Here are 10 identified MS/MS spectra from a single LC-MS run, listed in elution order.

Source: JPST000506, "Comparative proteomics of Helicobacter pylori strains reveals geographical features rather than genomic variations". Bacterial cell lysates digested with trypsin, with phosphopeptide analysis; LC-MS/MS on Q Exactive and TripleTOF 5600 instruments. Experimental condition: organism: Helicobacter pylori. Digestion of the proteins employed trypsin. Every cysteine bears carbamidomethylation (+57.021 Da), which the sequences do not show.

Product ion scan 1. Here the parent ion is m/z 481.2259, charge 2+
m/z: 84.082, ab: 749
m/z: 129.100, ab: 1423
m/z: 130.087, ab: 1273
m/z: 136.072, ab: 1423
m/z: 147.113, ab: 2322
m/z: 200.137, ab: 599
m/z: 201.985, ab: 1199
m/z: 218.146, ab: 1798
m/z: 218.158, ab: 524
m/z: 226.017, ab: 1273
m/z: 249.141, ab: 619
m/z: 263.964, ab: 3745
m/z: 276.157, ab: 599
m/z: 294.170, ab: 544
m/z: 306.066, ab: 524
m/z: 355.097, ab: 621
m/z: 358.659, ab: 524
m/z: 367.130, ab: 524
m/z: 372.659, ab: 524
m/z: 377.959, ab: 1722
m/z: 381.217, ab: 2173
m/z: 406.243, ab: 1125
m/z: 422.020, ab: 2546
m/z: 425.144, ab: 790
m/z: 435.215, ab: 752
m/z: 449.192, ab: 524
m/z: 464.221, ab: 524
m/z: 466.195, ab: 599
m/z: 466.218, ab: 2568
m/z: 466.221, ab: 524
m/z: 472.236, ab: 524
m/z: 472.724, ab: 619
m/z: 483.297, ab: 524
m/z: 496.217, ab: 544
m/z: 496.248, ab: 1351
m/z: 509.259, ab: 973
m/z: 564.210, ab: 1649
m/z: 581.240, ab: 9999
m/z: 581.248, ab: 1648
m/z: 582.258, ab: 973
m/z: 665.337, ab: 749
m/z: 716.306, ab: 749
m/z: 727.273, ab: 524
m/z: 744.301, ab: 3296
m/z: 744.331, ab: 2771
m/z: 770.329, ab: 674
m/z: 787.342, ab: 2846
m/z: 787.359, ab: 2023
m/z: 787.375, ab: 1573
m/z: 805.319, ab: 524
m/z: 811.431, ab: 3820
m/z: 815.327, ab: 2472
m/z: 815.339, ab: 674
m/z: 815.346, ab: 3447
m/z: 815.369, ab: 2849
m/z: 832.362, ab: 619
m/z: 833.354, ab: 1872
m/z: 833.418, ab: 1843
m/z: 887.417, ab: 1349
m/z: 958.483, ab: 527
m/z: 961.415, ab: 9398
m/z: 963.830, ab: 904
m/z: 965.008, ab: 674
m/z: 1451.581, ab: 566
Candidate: RHGDDYAK, 99%
Calculated mass: 960.4413 Da
Cleavages seen: 5 of 7
Neutral mass: 960.437 Da
Annotation: b5 = 581.240, b7 = 815.346, b6 = 744.301, y7-H2O = 787.342, b4 = 466.218, y1 = 147.113, y3 = 381.217, y2 = 218.146, b5-NH3 = 564.210, y4 = 496.248, y1-NH3 = 130.087, int(HGDD) = 425.144, imm. K-NH3 = 84.082, b2-H2O = 276.157, b2 = 294.170, b6++ = 372.659, b4-NH3 = 449.192, b6-NH3 = 727.273

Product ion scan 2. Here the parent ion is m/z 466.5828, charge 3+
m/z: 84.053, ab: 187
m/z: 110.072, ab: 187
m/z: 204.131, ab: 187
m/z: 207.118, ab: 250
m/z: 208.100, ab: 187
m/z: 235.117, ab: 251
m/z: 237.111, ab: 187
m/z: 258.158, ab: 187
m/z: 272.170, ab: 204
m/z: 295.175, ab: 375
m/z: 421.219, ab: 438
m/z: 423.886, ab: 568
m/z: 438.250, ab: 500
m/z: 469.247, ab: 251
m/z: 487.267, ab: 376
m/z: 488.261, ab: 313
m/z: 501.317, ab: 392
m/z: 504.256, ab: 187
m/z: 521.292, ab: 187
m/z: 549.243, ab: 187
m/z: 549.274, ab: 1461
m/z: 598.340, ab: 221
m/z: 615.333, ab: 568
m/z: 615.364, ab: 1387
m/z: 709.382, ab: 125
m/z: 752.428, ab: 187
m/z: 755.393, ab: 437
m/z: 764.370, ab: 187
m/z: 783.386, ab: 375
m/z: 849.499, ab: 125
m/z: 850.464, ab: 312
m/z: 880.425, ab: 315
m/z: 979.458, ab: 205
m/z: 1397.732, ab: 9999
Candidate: RTYQPHNTPRK, 99%
Calculated mass: 1396.7324 Da
Cleavages seen: 6 of 10
Neutral mass: 1396.727 Da
Annotation: b4 = 549.274, y5 = 615.364, b3 = 421.219, y4 = 501.317, b6 = 783.386, b7-NH3 = 880.425, y5-NH3 = 598.340, imm. H = 110.072, b2 = 258.158, y6 = 752.428

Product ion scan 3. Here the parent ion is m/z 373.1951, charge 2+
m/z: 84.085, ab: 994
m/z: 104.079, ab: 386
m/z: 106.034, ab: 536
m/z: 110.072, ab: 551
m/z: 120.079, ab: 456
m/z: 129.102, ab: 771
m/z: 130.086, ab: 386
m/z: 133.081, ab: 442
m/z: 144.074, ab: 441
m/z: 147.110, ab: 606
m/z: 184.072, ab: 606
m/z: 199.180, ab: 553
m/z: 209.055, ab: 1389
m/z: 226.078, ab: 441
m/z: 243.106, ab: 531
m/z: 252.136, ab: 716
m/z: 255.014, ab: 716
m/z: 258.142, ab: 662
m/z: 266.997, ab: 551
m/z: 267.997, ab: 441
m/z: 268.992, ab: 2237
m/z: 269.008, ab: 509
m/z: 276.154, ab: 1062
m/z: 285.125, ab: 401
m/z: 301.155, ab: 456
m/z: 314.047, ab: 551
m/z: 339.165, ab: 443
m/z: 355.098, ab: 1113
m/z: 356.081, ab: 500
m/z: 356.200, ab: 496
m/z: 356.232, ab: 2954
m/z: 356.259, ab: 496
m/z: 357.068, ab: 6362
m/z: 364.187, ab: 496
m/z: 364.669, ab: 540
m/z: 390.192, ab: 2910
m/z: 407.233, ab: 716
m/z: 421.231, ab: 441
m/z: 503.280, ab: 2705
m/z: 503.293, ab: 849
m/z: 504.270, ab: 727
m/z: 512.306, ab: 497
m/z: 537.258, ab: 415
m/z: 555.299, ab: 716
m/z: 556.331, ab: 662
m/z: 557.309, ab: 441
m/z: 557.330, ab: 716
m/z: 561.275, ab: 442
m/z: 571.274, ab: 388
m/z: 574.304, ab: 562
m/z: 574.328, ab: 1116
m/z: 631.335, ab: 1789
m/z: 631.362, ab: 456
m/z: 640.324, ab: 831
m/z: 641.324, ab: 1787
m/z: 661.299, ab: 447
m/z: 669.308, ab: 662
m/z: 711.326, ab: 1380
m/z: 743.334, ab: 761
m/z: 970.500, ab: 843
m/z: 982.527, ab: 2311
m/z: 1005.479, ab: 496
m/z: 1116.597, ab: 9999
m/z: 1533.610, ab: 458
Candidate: NGAINEK, 98%
Calculated mass: 744.3766 Da
Cleavages seen: 6 of 6
Neutral mass: 744.376 Da
Annotation: y3 = 390.192, y4 = 503.280, y6 = 631.335, y5 = 574.328, y2 = 276.154, y1-H2O = 129.102, y2-H2O = 258.142, y1 = 147.110, b3 = 243.106, b4 = 356.200, prec-H2O++ = 364.187, b4-NH3 = 339.165, a2 = 144.074, b3-NH3 = 226.078, y1-NH3 = 130.086

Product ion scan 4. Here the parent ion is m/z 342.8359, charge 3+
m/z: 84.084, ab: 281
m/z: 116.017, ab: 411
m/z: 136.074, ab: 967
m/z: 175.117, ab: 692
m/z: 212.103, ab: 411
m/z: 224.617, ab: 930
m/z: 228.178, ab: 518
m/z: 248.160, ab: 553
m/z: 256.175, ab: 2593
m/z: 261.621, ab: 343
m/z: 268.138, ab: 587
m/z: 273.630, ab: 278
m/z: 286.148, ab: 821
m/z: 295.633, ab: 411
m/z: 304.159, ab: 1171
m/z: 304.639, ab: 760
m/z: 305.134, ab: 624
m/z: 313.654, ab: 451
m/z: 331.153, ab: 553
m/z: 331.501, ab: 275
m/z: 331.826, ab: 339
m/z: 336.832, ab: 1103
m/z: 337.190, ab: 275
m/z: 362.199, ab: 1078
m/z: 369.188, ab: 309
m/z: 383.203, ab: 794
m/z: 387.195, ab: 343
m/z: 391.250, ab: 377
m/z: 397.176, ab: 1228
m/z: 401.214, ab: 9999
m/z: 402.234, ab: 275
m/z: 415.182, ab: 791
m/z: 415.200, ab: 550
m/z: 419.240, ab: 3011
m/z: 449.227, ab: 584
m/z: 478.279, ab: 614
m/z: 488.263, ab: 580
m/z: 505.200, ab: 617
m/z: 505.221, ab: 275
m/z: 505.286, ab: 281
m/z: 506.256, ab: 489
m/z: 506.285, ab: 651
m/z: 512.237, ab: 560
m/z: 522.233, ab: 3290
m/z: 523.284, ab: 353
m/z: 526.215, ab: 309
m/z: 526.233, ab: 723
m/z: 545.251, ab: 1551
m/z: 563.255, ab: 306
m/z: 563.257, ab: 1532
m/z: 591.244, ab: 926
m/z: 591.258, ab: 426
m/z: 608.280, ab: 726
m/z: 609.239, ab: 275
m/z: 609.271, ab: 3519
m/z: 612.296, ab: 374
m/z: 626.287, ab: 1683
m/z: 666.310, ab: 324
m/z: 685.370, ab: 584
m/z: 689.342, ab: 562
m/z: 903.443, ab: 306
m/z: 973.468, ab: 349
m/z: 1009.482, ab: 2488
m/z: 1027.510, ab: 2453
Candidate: EREPNPER, 99%
Calculated mass: 1025.4890 Da
Cleavages seen: 7 of 7
Neutral mass: 1025.486 Da
Annotation: y3 = 401.214, b5-NH3 = 609.271, b5 = 626.287, b3-H2O = 397.176, y2 = 304.159, prec-H2O+++ = 336.832, b2 = 286.148, y3-H2O = 383.203, b5-H2O++ = 304.639, b5-H2O = 608.280, y1 = 175.117, b5-NH3++ = 305.134, b2-H2O = 268.138, y7++ = 449.227, b4 = 512.237, b3 = 415.200, b5++ = 313.654, int(PN) = 212.103, y5 = 612.296, a3 = 387.195

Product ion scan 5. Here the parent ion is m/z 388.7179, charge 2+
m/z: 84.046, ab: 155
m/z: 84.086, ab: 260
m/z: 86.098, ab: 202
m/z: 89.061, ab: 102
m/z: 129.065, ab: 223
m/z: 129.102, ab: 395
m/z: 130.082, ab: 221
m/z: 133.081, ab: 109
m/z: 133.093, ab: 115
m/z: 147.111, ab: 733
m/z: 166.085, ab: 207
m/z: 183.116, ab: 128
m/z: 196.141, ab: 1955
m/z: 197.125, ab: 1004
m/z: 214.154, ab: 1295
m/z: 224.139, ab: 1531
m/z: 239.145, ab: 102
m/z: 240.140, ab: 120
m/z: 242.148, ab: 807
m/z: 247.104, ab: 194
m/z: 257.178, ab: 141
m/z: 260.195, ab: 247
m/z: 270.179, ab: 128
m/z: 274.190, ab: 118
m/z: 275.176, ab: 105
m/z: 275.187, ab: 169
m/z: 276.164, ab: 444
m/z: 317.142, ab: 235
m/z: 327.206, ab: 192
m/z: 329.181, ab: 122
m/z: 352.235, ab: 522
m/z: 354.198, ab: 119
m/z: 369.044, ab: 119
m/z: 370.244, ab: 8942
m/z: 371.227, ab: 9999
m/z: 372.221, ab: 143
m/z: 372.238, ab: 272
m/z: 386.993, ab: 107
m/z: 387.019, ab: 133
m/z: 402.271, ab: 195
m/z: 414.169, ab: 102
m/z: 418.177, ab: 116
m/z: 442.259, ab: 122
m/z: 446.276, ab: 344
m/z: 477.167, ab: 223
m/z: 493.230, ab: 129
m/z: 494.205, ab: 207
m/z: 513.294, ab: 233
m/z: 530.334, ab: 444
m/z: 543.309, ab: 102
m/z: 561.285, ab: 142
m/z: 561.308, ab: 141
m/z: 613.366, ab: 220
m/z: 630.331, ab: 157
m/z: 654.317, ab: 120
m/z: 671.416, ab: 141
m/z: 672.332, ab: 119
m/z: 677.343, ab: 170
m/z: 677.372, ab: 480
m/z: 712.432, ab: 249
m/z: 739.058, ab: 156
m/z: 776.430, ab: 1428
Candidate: VM(ox)QAALK, 90%
Calculated mass: 775.4262 Da
Cleavages seen: 5 of 6
Neutral mass: 775.421 Da
Annotation: prec = 776.430, y1 = 147.111, y6 = 677.372, y5 = 530.334, y1-H2O = 129.102, y2 = 260.195, y5-NH3 = 513.294, y6-CH4SO = 613.366, imm. L/I = 86.098, y4 = 402.271, b6 = 630.331, imm. Q-NH3 = 84.046

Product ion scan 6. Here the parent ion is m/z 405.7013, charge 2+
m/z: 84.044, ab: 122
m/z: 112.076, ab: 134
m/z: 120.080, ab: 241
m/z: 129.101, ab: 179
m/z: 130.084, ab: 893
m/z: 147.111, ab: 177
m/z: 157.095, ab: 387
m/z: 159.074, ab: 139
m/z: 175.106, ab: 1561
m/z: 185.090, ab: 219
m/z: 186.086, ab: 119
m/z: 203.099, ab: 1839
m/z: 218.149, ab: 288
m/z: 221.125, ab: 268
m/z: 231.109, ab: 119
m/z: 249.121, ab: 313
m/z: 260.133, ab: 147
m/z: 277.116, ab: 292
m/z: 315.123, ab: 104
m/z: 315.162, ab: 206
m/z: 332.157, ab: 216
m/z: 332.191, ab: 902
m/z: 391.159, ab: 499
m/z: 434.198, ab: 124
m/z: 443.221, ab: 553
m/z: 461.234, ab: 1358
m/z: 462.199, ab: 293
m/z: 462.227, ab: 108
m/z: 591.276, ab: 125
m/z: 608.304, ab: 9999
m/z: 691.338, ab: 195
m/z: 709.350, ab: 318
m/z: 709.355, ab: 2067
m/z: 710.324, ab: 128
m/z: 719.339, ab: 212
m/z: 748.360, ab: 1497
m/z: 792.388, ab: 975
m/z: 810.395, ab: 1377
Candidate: TTFENAK, 99%
Calculated mass: 809.3919 Da
Cleavages seen: 6 of 6
Neutral mass: 809.388 Da
Annotation: y5 = 608.304, b2 = 203.099, a2 = 175.106, prec = 810.395, y4 = 461.234, y3 = 332.191, y1-NH3 = 130.084, y4-H2O = 443.221, int(FEN) = 391.159, y6 = 709.350, int(TF) = 249.121, int(FENA) = 462.199, int(FE) = 277.116, y2 = 218.149, imm. F = 120.080, b2-H2O = 185.090, b3-H2O = 332.157, y3-NH3 = 315.162, y6-H2O = 691.338, y1-H2O = 129.101, y1 = 147.111, y5-NH3 = 591.276, imm. E-H2O = 84.044, int(NA) = 186.086

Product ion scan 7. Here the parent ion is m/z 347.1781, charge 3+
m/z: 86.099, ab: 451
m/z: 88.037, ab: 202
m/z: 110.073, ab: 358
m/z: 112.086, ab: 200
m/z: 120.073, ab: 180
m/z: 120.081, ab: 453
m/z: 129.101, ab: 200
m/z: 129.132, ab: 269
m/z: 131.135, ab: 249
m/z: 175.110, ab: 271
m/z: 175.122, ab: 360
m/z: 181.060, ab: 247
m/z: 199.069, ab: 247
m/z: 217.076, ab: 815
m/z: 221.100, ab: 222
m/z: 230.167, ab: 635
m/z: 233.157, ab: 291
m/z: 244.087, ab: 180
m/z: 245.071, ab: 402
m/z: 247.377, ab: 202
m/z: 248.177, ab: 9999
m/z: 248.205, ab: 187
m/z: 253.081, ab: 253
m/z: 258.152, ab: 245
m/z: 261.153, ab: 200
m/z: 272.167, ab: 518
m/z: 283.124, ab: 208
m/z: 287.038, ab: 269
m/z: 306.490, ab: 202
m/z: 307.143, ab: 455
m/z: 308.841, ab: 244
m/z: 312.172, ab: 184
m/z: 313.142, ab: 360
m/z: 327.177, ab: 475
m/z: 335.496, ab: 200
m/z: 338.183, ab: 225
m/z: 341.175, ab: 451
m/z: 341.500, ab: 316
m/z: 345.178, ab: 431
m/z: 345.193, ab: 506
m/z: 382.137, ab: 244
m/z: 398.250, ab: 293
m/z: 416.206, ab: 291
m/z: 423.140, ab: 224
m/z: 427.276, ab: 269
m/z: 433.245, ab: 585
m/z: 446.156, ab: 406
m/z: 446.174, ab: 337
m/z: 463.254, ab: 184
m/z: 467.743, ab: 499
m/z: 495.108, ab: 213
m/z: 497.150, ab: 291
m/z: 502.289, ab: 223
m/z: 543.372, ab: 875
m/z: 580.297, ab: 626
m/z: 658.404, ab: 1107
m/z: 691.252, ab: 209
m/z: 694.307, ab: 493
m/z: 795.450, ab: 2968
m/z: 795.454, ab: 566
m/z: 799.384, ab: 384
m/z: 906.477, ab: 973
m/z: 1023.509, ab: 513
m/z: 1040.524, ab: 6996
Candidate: DEHDVLRR, 90%
Calculated mass: 1038.5207 Da
Cleavages seen: 5 of 7
Neutral mass: 1038.512 Da
Annotation: y5 = 658.404, y7-H2O = 906.477, y4 = 543.372, y6 = 795.454, imm. L/I = 86.099, prec-H2O+++ = 341.175, y1 = 175.122, imm. H = 110.073, prec-NH3+++ = 341.500, y3-NH3 = 427.276, y7+++ = 308.841, b3 = 382.137, imm. R-NH3 = 112.086

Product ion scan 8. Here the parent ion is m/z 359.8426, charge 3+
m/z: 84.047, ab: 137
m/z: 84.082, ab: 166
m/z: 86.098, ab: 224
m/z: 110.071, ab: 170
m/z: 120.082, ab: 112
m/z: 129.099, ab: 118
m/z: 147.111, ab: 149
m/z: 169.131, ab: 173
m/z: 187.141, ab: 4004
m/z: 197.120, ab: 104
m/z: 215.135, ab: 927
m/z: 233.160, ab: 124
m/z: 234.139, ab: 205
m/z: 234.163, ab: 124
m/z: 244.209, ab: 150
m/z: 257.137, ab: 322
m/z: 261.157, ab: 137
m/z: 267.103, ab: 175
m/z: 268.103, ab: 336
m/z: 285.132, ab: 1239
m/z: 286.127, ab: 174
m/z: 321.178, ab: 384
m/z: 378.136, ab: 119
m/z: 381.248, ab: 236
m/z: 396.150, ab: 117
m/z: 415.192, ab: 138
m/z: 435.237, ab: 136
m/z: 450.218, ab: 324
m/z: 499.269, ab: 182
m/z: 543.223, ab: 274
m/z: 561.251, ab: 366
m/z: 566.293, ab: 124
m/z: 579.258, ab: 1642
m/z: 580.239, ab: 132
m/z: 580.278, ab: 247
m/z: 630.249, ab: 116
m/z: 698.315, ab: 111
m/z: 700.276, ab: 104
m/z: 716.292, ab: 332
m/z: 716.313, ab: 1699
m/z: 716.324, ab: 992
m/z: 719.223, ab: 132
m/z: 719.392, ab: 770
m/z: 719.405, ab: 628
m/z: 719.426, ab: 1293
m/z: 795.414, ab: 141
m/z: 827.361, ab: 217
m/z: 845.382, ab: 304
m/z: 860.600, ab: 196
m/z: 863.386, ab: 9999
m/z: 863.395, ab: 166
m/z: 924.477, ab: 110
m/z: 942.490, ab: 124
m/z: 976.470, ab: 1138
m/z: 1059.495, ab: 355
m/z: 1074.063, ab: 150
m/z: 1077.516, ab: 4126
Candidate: TIFHEESSK, 99%
Calculated mass: 1076.5138 Da
Cleavages seen: 7 of 8
Neutral mass: 1076.506 Da
Annotation: y7 = 863.386, prec = 1077.516, a2 = 187.141, y5 = 579.258, int(FH) = 285.132, y8 = 976.470, y6 = 716.324, b2 = 215.135, y3 = 321.178, y5-H2O = 561.251, y4 = 450.218, int(FH-CO) = 257.137, y7-H2O = 845.382, imm. L/I = 86.098, b4 = 499.269, imm. H = 110.071, imm. K-NH3 = 84.082, y1 = 147.111, int(IF) = 261.157, int(HEE) = 396.150, imm. F = 120.082, y6-H2O = 698.315

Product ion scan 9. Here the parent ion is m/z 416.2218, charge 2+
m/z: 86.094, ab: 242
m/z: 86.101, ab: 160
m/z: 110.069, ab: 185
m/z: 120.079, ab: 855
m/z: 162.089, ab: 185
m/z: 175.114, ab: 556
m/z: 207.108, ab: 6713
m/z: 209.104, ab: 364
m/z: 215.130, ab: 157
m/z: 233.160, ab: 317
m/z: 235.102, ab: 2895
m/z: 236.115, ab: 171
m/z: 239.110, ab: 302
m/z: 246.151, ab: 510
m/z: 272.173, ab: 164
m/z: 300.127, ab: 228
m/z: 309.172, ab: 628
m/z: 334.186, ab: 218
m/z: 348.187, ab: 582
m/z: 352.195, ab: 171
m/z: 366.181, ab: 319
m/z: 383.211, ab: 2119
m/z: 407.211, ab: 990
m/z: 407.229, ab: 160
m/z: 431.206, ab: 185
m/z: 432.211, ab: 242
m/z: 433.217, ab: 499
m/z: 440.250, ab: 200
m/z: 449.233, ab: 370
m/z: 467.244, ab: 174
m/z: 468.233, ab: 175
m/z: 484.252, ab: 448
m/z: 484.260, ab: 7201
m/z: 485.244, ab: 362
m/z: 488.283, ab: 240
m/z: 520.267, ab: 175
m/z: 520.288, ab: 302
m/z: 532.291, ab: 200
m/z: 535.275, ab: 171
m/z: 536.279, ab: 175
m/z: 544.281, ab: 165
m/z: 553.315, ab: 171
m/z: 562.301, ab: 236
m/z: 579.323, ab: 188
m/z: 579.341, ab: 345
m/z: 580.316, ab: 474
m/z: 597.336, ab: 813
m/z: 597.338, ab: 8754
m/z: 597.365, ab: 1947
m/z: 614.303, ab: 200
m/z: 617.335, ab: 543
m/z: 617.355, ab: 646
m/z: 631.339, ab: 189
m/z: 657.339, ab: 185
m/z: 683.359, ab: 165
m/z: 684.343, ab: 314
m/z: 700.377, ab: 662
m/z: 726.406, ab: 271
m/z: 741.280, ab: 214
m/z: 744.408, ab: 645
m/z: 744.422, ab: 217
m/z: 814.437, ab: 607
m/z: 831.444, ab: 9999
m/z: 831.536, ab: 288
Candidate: SFLTHAR, 90%
Calculated mass: 830.4399 Da
Cleavages seen: 6 of 6
Neutral mass: 830.429 Da
Annotation: y5 = 597.338, y4 = 484.260, a2 = 207.108, b2 = 235.102, y3 = 383.211, prec-H2O++ = 407.211, imm. F = 120.079, y6 = 744.408, b3 = 348.187, y1 = 175.114, y2 = 246.151, y5-NH3 = 580.316, b4 = 449.233, y3-NH3 = 366.181, y6-H2O = 726.406, imm. L/I = 86.094, y5-H2O = 579.323, imm. H = 110.069, int(LTH) = 352.195

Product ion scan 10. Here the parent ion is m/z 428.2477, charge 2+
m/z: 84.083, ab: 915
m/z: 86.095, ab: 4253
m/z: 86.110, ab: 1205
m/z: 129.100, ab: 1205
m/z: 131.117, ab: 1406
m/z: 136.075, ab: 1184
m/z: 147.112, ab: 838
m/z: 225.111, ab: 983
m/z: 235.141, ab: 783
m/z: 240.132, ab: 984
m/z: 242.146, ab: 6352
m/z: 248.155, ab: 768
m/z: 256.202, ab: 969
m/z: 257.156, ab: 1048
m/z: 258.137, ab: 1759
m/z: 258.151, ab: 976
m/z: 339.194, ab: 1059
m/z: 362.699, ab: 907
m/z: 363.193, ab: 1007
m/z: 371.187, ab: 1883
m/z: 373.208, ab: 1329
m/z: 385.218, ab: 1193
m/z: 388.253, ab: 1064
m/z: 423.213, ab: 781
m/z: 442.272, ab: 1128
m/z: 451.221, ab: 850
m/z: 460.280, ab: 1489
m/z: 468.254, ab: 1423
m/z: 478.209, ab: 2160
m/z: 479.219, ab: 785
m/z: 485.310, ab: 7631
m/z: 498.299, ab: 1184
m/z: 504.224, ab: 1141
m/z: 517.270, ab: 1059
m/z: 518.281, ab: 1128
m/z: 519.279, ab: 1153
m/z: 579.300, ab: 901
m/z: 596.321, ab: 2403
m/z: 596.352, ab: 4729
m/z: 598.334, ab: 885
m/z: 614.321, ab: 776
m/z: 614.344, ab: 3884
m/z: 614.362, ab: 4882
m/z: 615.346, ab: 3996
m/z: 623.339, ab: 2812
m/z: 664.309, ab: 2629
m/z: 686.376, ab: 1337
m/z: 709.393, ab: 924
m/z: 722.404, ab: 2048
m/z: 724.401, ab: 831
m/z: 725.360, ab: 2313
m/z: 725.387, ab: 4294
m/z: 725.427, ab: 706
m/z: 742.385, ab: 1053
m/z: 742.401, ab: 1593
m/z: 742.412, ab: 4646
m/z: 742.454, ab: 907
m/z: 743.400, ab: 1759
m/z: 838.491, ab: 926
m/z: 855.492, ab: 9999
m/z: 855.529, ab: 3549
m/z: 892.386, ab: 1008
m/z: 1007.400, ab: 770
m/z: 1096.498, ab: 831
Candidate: IQEPLQK, 95%
Calculated mass: 854.4862 Da
Cleavages seen: 5 of 6
Neutral mass: 854.481 Da
Annotation: prec = 855.492, y4 = 485.310, b2 = 242.146, y5-H2O = 596.352, y6 = 742.412, y6-NH3 = 725.387, imm. L/I = 86.095, y5 = 614.344, b3 = 371.187, b4 = 468.254, y3 = 388.253, y6-NH3++ = 363.193, b6 = 709.393, y6-H2O++ = 362.699, b4-NH3 = 451.221, y1 = 147.112, y6-H2O = 724.401